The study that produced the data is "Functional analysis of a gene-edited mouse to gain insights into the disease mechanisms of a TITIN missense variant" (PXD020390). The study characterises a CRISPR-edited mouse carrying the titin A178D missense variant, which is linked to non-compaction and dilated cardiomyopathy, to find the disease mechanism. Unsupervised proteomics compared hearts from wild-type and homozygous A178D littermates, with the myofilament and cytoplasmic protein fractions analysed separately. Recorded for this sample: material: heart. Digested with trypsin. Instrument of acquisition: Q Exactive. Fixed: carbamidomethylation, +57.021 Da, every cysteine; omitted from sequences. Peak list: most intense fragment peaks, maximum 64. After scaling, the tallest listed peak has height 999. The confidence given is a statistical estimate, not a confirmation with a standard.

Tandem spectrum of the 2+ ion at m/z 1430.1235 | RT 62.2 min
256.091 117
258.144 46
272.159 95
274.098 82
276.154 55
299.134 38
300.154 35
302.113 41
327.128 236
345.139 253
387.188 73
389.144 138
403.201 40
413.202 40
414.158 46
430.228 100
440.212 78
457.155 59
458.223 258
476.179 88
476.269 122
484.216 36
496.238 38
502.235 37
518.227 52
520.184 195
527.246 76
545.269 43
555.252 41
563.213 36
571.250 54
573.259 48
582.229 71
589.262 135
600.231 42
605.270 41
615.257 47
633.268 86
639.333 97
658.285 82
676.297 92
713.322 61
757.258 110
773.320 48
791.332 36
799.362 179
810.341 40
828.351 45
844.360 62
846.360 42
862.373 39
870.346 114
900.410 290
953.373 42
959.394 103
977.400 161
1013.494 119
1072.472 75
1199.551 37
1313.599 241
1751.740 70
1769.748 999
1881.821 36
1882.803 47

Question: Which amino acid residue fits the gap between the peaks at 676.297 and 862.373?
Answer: A residue mass of 186.079, that of tryptophan (W), matches the observed gap of 186.076.

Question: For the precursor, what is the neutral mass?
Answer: The expression (m/z − 1.00728) × 2 evaluates to 2858.232 Da.

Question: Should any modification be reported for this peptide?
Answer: No, none to report.

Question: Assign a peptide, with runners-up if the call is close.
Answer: ADSAIMSWDIPEDDGGGEITCYSIEK
Posterior probability: 0.99
Alternatives: n/a

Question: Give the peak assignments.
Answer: [(256.091, "b(3)-H2O"), (258.144, "y(2)-H2O"), (272.159, "internal SAI"), (276.154, "y(2)"), (300.154, "internal GEI"), (302.113, "internal WD"), (327.128, "b(4)-H2O"), (345.139, "b(4)"), (387.188, "internal DSAI"), (389.144, "internal SWD"), (403.201, "internal SAIM"), (430.228, "a(5)"), (440.212, "b(5)-H2O"), (457.155, "internal PEDD"), (458.223, "b(5)"), (476.269, "y(4)"), (520.184, "internal MSWD"), (571.250, "b(6)-H2O"), (589.262, "b(6)"), (639.333, "y(5)"), (658.285, "b(7)-H2O"), (676.297, "b(7)"), (799.362, "y(6)"), (844.360, "b(8)-H2O"), (862.373, "b(8)"), (900.410, "y(7)"), (959.394, "b(9)-H2O"), (977.400, "b(9)"), (1013.494, "y(8)"), (1072.472, "b(10)-H2O"), (1199.551, "y(10)"), (1313.599, "y(12)"), (1751.740, "y(16)-H2O"), (1769.748, "y(16)")]